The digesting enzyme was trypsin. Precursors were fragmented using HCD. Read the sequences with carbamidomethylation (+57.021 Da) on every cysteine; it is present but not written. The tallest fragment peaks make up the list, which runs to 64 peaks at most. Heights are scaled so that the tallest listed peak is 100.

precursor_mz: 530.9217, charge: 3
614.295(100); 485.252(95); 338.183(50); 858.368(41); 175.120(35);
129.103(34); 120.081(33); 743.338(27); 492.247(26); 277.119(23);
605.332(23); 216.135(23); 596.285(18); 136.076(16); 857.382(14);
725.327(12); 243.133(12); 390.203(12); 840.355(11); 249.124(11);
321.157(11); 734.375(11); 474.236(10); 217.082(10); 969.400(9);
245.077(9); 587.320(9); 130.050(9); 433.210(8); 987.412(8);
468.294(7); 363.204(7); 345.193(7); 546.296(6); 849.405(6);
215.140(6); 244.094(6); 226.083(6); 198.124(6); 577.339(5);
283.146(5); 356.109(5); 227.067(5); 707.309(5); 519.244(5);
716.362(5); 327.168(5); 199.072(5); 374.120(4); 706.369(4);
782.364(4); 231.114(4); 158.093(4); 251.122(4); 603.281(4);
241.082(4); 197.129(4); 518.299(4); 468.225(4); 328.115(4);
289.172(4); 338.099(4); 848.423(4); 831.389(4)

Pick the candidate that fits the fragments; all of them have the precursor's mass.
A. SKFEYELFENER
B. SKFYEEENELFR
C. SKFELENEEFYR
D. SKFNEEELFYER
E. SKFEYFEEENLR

The answer is C.

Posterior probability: 99%
What each peak is:
175.120 → y1
338.183 → y2
485.252 → y3
243.133 → y3++
614.295 → y4
743.338 → y5
857.382 → y6
216.135 → b2
363.204 → b3
492.247 → b4
605.332 → b5
734.375 → b6
848.423 → b7
158.093 → y1-NH3
321.157 → y2-NH3
468.225 → y3-NH3
596.285 → y4-H2O
725.327 → y5-H2O
840.355 → y6-NH3
969.400 → y7-NH3
198.124 → b2-H2O
345.193 → b3-H2O
474.236 → b4-H2O
587.320 → b5-H2O
716.362 → b6-H2O
831.389 → b7-NH3
577.339 → a5
226.083 → int(EN-H2O)
244.094 → int(EN)
249.124 → int(FE-CO)
277.119 → int(FE)
390.203 → int(FEL)
518.299 → int(KFEL)
519.244 → int(FELE)
120.081 → imm(F)
136.076 → imm(Y)